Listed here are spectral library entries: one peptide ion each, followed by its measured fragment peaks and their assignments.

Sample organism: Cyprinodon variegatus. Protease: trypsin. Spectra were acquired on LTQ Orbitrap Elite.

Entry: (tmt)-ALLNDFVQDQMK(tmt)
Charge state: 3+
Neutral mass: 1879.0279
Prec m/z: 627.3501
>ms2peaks
101.071 ... 0.075 <imm(Q)>
120.081 ... 0.474 <imm(F)>
211.181 ... 0.040
230.170 ... 0.211 <whole tag>
239.176 ... 0.049
251.248 ... 0.326
255.249 ... 0.321
255.262 ... 0.238
257.255 ... 0.099
261.270 ... 0.053
273.213 ... 0.055 <a1>
301.207 ... 0.170 <b1>
376.276 ... 0.337 <y1>
386.298 ... 0.057 <a2>
414.291 ... 0.386 <b2>
429.089 ... 0.205
507.318 ... 0.214 <y2>
527.375 ... 0.232 <b3>
559.328 ... 0.051
618.347 ... 0.100 <y3-NH3>
635.372 ... 0.156 <y3>
641.419 ... 0.153 <b4>
684.460 ... 0.043
750.403 ... 0.124 <y4>
756.445 ... 1.000 <b5>
861.431 ... 0.064 <y5-NH3>
875.513 ... 0.079 <a6>
878.458 ... 0.116 <y5>
903.513 ... 0.156 <b6>
1002.584 ... 0.059 <b7>
1159.169 ... 0.042
1245.673 ... 0.043 <b9>
1303.056 ... 0.039
1404.295 ... 0.047
1404.473 ... 0.051
1404.859 ... 0.044
1449.943 ... 0.042
1454.200 ... 0.041
1511.326 ... 0.049
1632.717 ... 0.043
Match probability: 0.99

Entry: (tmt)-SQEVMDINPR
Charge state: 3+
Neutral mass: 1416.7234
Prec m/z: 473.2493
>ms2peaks
102.055 ... 0.254 <imm(E)>
110.071 ... 0.715
120.081 ... 0.140
133.086 ... 0.249
143.118 ... 0.163
156.077 ... 1.000
173.150 ... 0.109
175.119 ... 0.227 <y1>
201.124 ... 0.110
230.170 ... 0.725 <whole tag>
253.242 ... 0.601
255.145 ... 0.255 <y2-NH3>
255.248 ... 0.730
255.261 ... 0.360
257.255 ... 0.352
257.268 ... 0.169
259.275 ... 0.194
261.269 ... 0.249
267.109 ... 0.214
272.172 ... 0.196 <y2>
285.119 ... 0.112
317.203 ... 0.140 <b1>
331.218 ... 0.338
376.276 ... 0.404
386.214 ... 0.099 <y3>
416.308 ... 0.129
429.088 ... 0.524
444.303 ... 0.557
499.297 ... 0.304 <y4>
545.344 ... 0.377
546.310 ... 0.423 <a3>
563.377 ... 0.126
574.302 ... 0.686 <b3>
591.370 ... 0.604
614.326 ... 0.361 <y5>
634.411 ... 0.177
662.407 ... 0.352
673.374 ... 0.179 <b4>
763.454 ... 0.134
1372.043 ... 0.107
Match probability: 0.99

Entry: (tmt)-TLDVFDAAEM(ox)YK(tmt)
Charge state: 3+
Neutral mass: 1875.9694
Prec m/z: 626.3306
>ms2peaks
120.081 ... 0.450 <imm(F)>
230.170 ... 0.246 <whole tag>
251.247 ... 0.212
255.249 ... 0.256
255.261 ... 0.163
257.268 ... 0.111
261.267 ... 0.107
263.103 ... 0.187 <int(FD)>
322.423 ... 0.051
331.217 ... 0.139 <b1>
376.276 ... 0.361 <y1>
429.088 ... 0.314
450.968 ... 0.052
454.417 ... 0.059
515.778 ... 0.078
539.339 ... 0.405 <y2>
553.850 ... 0.075
559.262 ... 0.052
559.329 ... 1.000 <b3>
574.182 ... 0.052
592.859 ... 0.057
595.355 ... 0.053
622.373 ... 0.154 <y3-CH4SO>
630.399 ... 0.068 <a4>
658.396 ... 0.805 <b4>
664.173 ... 0.072
682.546 ... 0.060
686.369 ... 0.058 <y3>
717.173 ... 0.062
805.456 ... 0.061 <b5>
815.415 ... 0.062 <y4>
821.505 ... 0.060
920.493 ... 0.561 <b6>
1038.717 ... 0.070
1109.982 ... 0.068
1404.073 ... 0.077
1591.375 ... 0.083
1636.707 ... 0.110
1775.536 ... 0.090
1817.698 ... 0.102
Match probability: 0.99